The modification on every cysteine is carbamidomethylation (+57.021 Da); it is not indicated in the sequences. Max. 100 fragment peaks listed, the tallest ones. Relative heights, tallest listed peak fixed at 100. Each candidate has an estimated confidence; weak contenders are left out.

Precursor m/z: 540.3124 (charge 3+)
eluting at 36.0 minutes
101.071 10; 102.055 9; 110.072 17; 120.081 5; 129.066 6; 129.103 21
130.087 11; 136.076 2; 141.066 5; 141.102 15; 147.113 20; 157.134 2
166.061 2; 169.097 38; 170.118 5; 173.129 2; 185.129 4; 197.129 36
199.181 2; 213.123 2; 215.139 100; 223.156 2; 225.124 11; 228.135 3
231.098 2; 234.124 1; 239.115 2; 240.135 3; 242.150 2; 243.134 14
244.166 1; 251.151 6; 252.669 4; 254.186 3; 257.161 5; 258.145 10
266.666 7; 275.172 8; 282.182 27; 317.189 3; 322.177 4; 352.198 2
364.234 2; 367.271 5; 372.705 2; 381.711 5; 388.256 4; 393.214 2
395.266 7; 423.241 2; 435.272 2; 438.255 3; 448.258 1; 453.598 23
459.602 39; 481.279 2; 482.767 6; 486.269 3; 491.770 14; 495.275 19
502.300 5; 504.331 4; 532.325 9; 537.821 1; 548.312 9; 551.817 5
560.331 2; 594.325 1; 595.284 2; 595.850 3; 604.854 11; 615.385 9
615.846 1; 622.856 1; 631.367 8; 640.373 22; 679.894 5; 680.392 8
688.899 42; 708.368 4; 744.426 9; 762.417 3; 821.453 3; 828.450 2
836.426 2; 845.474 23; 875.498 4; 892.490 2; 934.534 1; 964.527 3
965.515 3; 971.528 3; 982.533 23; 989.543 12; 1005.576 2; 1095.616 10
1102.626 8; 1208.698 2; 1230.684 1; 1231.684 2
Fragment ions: y1 +K at 147.11; y2 +Q at 275.17; y3 +L at 388.26; y4 +N at 502.30; y5 +L at 615.39; y6 +E at 744.43; y7 +T at 845.47; y7++ at 423.24; y8 +H at 982.53; y8++ at 491.77; y9 +L at 1095.62; y9++ at 548.31; y10 +I at 1208.70; y10++ at 604.85; y11++ +A at 640.37; y12++ +P at 688.90; y12+++ at 459.60; b2 +EL at 243.13; b8 at 875.50; b8++ at 438.26; y1-H2O at 129.10; y1-NH3 at 130.09; y2-H2O at 257.16; y2-NH3 at 258.15; y7-NH3 at 828.45; y8-H2O at 964.53; y8-NH3 at 965.52; y8-H2O++ at 482.77; y10-H2O++ at 595.85; y11-H2O++ at 631.37; y12-H2O++ at 679.89; y12-NH3++ at 680.39; b2-H2O at 225.12; b3-H2O at 322.18; b4-H2O at 393.21; a1 at 102.06; a2 at 215.14; internal-PA-CO at 141.10; internal-AI-CO at 157.13; internal-PA at 169.10; internal-AI at 185.13; internal-LH-CO at 223.16; internal-LN at 228.14; internal-TE at 231.10; internal-HT at 239.12; internal-LQ at 242.15; internal-LH at 251.15; internal-LPA at 282.18; internal-LHT at 352.20; internal-ILH at 364.23; internal-LPAI at 395.27; internal-AILH at 435.27; internal-PAILH at 532.33; Imm-Q at 101.07; Imm-H at 110.07
Candidate: ELPAILHTELNLQK 0.99
Modifications: none | Calculated mass: 1617.9090 Da | Mass error: +3.9 ppm | Explained intensity: 75% | Species: Homo sapiens | Precursor neutral mass: 1617.915 Da | Order taken from the database: E1-L2

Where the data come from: The sample derives from Homo sapiens. Sample details: material: blood plasma. Fragmentation type: HCD.